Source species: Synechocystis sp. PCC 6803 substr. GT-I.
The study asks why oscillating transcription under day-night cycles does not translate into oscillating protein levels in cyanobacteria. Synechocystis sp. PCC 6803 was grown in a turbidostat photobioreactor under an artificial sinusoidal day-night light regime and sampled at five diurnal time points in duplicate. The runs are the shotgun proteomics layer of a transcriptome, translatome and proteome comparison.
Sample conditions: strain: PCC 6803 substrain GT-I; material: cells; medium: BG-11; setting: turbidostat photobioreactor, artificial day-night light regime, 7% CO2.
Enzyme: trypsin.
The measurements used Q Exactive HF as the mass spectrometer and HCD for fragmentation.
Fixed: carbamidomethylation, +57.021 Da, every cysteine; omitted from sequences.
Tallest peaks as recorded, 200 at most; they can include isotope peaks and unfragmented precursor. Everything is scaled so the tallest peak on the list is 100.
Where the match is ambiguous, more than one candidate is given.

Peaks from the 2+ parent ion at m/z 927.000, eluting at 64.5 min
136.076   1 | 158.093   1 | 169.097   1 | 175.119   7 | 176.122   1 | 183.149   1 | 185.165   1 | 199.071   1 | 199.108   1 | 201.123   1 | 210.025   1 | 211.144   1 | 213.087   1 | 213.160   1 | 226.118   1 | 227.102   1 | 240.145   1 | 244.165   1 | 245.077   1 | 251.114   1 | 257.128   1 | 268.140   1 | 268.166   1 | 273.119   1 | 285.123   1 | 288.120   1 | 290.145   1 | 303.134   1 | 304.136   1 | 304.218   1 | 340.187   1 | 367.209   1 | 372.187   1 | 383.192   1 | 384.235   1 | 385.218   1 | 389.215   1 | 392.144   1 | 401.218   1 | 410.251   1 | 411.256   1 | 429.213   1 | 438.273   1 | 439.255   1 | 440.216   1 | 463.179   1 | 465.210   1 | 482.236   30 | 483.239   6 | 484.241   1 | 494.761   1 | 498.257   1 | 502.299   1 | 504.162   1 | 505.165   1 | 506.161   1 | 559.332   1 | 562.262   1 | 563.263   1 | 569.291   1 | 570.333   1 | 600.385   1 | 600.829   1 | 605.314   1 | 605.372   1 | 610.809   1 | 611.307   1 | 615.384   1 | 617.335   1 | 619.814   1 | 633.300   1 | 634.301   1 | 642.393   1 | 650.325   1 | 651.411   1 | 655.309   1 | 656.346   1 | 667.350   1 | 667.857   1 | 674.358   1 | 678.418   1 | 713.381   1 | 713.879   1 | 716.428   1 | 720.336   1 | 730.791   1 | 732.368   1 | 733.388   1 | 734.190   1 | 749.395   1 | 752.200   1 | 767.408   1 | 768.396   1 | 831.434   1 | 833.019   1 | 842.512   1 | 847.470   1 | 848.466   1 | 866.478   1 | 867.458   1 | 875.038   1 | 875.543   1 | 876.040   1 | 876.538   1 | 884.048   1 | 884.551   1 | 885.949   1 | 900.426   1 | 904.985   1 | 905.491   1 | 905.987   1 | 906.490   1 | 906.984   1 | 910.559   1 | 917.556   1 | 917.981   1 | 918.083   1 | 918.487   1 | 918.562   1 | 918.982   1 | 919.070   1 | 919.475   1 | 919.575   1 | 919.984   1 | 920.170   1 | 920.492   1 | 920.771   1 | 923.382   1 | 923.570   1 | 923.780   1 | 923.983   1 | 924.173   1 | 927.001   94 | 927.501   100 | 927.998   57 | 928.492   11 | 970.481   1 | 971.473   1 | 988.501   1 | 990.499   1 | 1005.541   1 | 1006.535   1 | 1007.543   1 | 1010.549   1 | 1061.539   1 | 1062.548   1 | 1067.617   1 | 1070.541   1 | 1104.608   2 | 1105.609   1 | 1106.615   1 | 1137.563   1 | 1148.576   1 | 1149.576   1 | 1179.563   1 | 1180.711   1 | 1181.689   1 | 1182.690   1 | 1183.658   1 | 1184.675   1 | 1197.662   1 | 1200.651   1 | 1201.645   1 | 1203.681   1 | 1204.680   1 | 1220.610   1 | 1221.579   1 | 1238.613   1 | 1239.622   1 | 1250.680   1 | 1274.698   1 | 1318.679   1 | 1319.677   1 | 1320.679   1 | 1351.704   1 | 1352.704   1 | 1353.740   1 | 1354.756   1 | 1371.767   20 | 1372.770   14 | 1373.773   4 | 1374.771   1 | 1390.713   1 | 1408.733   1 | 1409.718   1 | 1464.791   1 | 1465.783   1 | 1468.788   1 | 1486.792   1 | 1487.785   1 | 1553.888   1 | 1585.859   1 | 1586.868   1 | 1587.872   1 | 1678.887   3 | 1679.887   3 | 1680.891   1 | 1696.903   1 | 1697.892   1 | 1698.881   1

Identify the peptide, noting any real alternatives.
(pyro)-QRVDPAVVSAMTLIVDR
Match confidence: confident
Competing matches: none close

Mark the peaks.
158.093 is y1-NH3, 169.097 is internal PA, 175.119 is y1, 176.122 is y1 13C, 185.165 is internal IV-CO, 213.087 is internal DP, 213.160 is internal IV, 240.145 is a2, 251.114 is b2-NH3, 268.140 is b2, 268.166 is internal PAV, 273.119 is y2-NH3, 290.145 is y2, 367.209 is b3, 372.187 is y3-NH3, 383.192 is internal VDPA, 389.215 is y3, 465.210 is b4-NH3, 482.236 is b4, 483.239 is b4 13C, 484.241 is b4 13C2, 494.761 is b10-H2O^2, 502.299 is y4, 562.262 is b5-NH3, 563.263 is b5-NH3 13C, 569.291 is b11^2, 610.809 is b12-H2O^2, 611.307 is b12-H2O^2 13C, 615.384 is y5, 619.814 is b12^2, 633.300 is b6-NH3, 634.301 is b6-NH3 13C, 650.325 is b6, 667.350 is b13-H2O^2, 667.857 is b13-H2O^2 13C, 716.428 is y6, 732.368 is b7-NH3, 749.395 is b7, 831.434 is b8-NH3, 847.470 is y7, 848.466 is b8, 927.001 is prec^2, 927.501 is prec^2 13C, 927.998 is prec^2 13C2, 928.492 is prec^2 13C3, 1005.541 is y9, 1104.608 is y10, 1105.609 is y10 13C, 1106.615 is y10 13C2, 1137.563 is b11, 1203.681 is y11, 1204.680 is y11 13C, 1220.610 is b12-H2O, 1238.613 is b12, 1239.622 is b12 13C, 1351.704 is b13, 1352.704 is b13 13C, 1371.767 is y13, 1372.770 is y13 13C, 1373.773 is y13 13C2, 1374.771 is y13 13C3, 1464.791 is b14, 1465.783 is b14 13C, 1468.788 is y14-H2O, 1486.792 is y14, 1487.785 is y14 13C, 1585.859 is y15, 1586.868 is y15 13C, 1587.872 is y15 13C2, 1678.887 is b16, 1679.887 is b16 13C, 1680.891 is b16 13C2

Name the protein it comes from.
Photosystem I biogenesis protein BtpA (btpA, P72966), residues 67 to 83.